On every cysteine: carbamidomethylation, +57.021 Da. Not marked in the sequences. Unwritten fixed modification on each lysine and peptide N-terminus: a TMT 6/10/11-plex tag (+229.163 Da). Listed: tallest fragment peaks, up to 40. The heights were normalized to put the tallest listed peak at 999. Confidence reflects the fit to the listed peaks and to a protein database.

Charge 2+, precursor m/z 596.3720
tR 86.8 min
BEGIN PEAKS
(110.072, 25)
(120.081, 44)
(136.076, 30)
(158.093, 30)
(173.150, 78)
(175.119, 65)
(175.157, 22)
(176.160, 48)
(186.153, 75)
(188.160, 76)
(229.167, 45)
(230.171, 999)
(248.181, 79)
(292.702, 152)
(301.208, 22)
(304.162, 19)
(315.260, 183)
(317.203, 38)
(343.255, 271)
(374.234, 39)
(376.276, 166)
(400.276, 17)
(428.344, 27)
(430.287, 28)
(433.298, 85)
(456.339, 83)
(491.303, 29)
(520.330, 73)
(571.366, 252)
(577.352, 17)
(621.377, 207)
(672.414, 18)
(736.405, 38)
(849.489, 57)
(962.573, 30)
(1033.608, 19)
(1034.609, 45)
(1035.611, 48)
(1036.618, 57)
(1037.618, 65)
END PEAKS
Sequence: LLDTSGK
Chance of being right: 99%
PTMs: only the fixed ones; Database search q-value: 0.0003; Source protein: V-type proton ATPase subunit a (ATPVa, R1E918); Location: 173-179; Observed mass: 1190.729 Da; Order not shown by the fragments: none
Ion assignments:
* 230.171 = intact tag
* 315.260 = a1
* 343.255 = b1
* 376.276 = y1
* 428.344 = a2
* 433.298 = y2
* 456.339 = b2
* 520.330 = y3
* 571.366 = b3
* 621.377 = y4
* 672.414 = b4
* 736.405 = y5
* 849.489 = y6

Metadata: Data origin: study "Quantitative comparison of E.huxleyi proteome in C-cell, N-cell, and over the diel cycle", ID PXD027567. The origin of the sample is Emiliania huxleyi. Enzyme: trypsin. Fragment spectra were generated by HCD and measured on Q Exactive HF.